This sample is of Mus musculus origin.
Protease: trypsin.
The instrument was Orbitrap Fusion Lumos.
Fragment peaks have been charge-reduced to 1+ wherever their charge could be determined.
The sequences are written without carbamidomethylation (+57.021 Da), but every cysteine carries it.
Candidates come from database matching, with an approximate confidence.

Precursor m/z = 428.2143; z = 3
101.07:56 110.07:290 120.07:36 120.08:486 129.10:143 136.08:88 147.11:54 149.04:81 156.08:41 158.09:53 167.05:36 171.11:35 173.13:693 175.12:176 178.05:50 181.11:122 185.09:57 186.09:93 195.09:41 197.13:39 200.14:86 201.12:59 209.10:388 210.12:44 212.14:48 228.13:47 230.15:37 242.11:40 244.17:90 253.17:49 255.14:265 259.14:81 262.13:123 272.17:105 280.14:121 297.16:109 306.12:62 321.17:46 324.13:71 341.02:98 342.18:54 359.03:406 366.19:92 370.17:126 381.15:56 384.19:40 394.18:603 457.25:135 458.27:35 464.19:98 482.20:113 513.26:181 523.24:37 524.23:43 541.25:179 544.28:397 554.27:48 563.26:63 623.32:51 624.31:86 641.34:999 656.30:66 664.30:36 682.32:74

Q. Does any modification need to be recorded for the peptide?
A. Nope.

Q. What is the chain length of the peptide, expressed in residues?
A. 12 residues in total.

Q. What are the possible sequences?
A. HAANFTPSGQPR (confidence 99%)

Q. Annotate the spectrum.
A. 175.12 -> y1+; 272.17 -> y2+; 457.25 -> y4+; 544.28 -> y5+; 641.34 -> y6+; 209.10 -> b2+; 394.18 -> b4+; 541.25 -> b5+; 158.09 -> y1-NH3+; 255.14 -> y2-NH3+; 623.32 -> y6-H2O+; 624.31 -> y6-NH3+; 262.13 -> b3-H2O+; 523.24 -> b5-H2O+; 524.23 -> b5-NH3+; 181.11 -> a2+; 513.26 -> a5+; 185.09 -> internal-PS; 242.11 -> internal-PSG; 370.17 -> internal-PSGQ; 101.07 -> imm Q; 110.07 -> imm H; 120.08 -> imm F